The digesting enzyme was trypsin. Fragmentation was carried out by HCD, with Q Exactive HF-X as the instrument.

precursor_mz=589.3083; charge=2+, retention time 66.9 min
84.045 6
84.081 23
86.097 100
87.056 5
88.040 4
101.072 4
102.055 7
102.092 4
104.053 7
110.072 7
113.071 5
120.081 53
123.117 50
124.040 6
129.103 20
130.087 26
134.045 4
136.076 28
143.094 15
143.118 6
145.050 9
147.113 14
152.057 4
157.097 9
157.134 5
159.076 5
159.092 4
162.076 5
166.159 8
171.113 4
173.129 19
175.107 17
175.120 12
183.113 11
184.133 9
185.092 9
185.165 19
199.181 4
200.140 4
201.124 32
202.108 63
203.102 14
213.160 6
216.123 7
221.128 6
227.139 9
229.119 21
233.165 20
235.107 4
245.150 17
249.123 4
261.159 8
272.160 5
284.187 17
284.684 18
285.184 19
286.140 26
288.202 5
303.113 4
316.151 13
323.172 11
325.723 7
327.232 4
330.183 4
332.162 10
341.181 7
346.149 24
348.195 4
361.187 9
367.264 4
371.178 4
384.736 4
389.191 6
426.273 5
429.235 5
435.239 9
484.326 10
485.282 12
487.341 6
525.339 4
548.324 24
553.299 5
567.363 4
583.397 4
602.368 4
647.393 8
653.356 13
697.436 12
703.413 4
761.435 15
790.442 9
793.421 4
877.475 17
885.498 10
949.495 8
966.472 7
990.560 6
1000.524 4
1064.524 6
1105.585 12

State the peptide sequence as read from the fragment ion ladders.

The neutral mass of the precursor (m/z 589.3083, 2+) is 1176.602 Da.

Series: y; read from: C-terminus; start: water plus a proton (19.018):
y1 175.120: +156.102 = R
y2 288.202: +113.082 = L/I
y3 435.239: +147.037 = M(+15.99)
y4 548.324: +113.085 = L/I
y5 647.393: +99.069 = V
y6 761.435: +114.042 = N
y8 949.495: +188.060 = possibly G + M, or S + T
y9 1064.524: +115.029 = D
Gap from the last y ion to MH+: 113.09 = L/I

Beginning at a proton (1.007), read the b ions from the N-terminus:
b2 229.119: +228.112 = possibly D + L/I, or E + V, or M + P
b3 286.140: +57.021 = G

Between the cleavages of b 286.140 and y 761.435, by the precursor mass: 131.04 = M

Peptide: LDGMNVLM(+15.99)IR | calculated mass: 1176.600 Da. Caveat: nothing in these steps tells L from I.

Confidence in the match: very strong, 99%
Fragment ions:
immonium L/I	86.097
immonium N	87.056
immonium D	88.040
immonium M	104.053
y1	175.120
a2	201.124
b2	229.119
b3	286.140
y2	288.202
internal GMN	303.113
y3	435.239
y4-CH4SO	484.326
y4	548.324
y5-CH4SO	583.397
y5	647.393
y6-CH4SO	697.436
y6	761.435
y8-CH4SO	885.498
y8	949.495
y9-CH4SO	1000.524
y9	1064.524
Probable co-eluting peptide: TTFISIDLSSTDAIRK (3+), giving y1 147.113, b2 203.102, y6 703.413, y7 790.442, y8 877.475, y9 990.560, y10 1105.585